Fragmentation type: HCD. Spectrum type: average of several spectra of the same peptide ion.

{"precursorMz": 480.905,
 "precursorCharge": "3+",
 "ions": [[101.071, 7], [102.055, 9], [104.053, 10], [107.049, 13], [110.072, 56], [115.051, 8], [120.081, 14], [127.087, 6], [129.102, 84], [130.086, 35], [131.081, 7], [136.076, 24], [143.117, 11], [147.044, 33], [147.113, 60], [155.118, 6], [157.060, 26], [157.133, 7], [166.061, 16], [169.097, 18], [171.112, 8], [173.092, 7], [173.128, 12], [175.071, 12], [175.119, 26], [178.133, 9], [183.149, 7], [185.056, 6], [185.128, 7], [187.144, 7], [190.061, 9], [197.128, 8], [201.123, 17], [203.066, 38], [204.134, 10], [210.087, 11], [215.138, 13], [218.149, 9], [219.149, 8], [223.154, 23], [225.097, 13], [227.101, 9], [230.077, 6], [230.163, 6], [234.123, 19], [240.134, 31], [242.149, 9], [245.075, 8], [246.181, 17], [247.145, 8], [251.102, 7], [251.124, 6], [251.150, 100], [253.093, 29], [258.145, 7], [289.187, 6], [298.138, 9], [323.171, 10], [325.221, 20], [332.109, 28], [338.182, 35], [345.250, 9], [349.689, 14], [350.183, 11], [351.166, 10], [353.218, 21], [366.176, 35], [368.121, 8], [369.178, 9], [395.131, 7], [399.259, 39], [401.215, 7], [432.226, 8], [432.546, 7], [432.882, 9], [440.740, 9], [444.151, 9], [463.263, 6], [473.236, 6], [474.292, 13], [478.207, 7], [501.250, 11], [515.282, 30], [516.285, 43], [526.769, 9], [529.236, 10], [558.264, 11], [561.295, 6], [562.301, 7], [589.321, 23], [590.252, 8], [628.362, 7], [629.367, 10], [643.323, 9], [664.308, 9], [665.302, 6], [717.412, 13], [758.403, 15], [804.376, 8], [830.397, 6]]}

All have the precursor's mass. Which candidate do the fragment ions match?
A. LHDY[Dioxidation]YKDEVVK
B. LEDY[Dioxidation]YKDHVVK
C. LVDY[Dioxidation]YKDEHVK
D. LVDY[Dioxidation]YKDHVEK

A fits best. Matches (b and y ions) = 11 for A, 5 for B, 3 for C and 2 for D.

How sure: high
Assigned peaks: 147.113 is y1, 246.181 is y2, 345.250 is y3, 173.128 is y3++, 474.292 is y4, 589.321 is y5, 717.412 is y6, 440.740 is y7++, 664.308 is y10++, 251.150 is b2, 366.176 is b3, 129.102 is y1-H2O, 130.086 is y1-NH3, 432.226 is y7-NH3++, 223.154 is a2, 338.182 is a3, 102.055 is immonium E, 110.072 is immonium H, 136.076 is immonium Y